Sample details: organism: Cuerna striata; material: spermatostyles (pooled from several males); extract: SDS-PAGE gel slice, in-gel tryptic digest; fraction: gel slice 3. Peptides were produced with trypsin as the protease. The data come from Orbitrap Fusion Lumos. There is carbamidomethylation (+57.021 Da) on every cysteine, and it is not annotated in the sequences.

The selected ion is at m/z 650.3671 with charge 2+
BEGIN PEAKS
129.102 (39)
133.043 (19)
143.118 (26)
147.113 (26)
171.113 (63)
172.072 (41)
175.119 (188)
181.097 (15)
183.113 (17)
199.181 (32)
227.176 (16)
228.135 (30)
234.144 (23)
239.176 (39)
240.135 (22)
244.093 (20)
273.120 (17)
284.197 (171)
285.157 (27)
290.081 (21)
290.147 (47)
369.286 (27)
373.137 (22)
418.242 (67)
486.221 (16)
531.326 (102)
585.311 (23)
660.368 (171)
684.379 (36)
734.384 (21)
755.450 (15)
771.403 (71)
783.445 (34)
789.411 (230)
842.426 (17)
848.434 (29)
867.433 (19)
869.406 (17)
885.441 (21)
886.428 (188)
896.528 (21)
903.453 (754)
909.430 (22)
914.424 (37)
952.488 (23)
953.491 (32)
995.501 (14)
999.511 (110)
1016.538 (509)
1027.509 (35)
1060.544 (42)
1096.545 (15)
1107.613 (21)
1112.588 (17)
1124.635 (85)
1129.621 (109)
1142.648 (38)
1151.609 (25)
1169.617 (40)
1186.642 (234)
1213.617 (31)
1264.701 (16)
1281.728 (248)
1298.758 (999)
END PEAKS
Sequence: LGLLNEEIKDR (near certain, 99%)
Mods: none; Elemental formula: C56H98N16O19; Calculated mass: 1298.7194 Da; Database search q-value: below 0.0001; Stretches of unproven order: none
What each peak is:
BEGIN PEAKS
129.102 (39) none
133.043 (19) none
143.118 (26) a2+
147.113 (26) none
171.113 (63) b2+
172.072 (41) none
175.119 (188) y1+
181.097 (15) none
183.113 (17) none
199.181 (32) int. LL-CO
227.176 (16) int. LL
228.135 (30) int. LN
234.144 (23) none
239.176 (39) none
240.135 (22) none
244.093 (20) int. NE
273.120 (17) y2-NH3+
284.197 (171) b3+
285.157 (27) none
290.081 (21) none
290.147 (47) y2+
369.286 (27) none
373.137 (22) int. NEE
418.242 (67) y3+
486.221 (16) int. LNEE
531.326 (102) y4+
585.311 (23) y10-NH3++
660.368 (171) y5+
684.379 (36) none
734.384 (21) none
755.450 (15) none
771.403 (71) y6-H2O+
783.445 (34) none
789.411 (230) y6+
842.426 (17) none
848.434 (29) none
867.433 (19) none
869.406 (17) none
885.441 (21) y7-H2O+
886.428 (188) y7-NH3+
896.528 (21) none
903.453 (754) y7+
909.430 (22) none
914.424 (37) none
952.488 (23) none
953.491 (32) none
995.501 (14) none
999.511 (110) y8-NH3+
1016.538 (509) y8+
1027.509 (35) none
1060.544 (42) none
1096.545 (15) none
1107.613 (21) b10-H2O+
1112.588 (17) y9-NH3+
1124.635 (85) none
1129.621 (109) y9+
1142.648 (38) none
1151.609 (25) none
1169.617 (40) y10-NH3+
1186.642 (234) y10+
1213.617 (31) none
1264.701 (16) none
1281.728 (248) none
1298.758 (999) none
END PEAKS
Probably mixed in: GM(ox)TFNSGGLCIK, 2+, precursor 650.81. Ions: y1+ 147.11, y7+ 734.38, y8+ 848.43, y9+ 995.50, y10+ 1096.55